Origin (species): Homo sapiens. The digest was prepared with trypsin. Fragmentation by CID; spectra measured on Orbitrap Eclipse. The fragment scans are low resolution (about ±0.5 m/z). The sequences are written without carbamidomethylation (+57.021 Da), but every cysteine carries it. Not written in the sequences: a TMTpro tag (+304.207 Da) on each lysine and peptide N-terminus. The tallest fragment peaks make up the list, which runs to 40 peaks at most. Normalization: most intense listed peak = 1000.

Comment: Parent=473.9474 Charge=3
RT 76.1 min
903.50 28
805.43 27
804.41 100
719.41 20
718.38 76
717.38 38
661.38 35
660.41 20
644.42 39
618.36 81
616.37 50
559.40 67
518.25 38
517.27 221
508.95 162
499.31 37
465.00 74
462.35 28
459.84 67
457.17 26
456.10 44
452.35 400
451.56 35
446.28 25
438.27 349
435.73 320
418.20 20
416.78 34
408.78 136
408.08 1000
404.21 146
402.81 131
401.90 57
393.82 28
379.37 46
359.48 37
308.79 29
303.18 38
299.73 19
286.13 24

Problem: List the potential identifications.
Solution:
- LAEWVLTQR | confident

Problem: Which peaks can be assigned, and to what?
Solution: 286.13 [y2-NH3], 303.18 [y2], 308.79 [y5++], 401.90 [y6++], 402.81 [b4++], 404.21 [y3], 418.20 [b1], 452.35 [b5++], 499.31 [y4-H2O], 508.95 [b6++], 517.27 [y4], 518.25 [y4 iso1], 559.40 [b7++], 616.37 [y5], 618.36 [b3], 804.41 [b4], 805.43 [b4 iso1], 903.50 [b5]

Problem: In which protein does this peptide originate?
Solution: Pogo transposable element with ZNF domain (POGZ, Q7Z3K3), residues 1031 to 1039.

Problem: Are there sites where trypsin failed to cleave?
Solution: No, none.

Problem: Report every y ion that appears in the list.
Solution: y2, y3, y4, y5 and y6.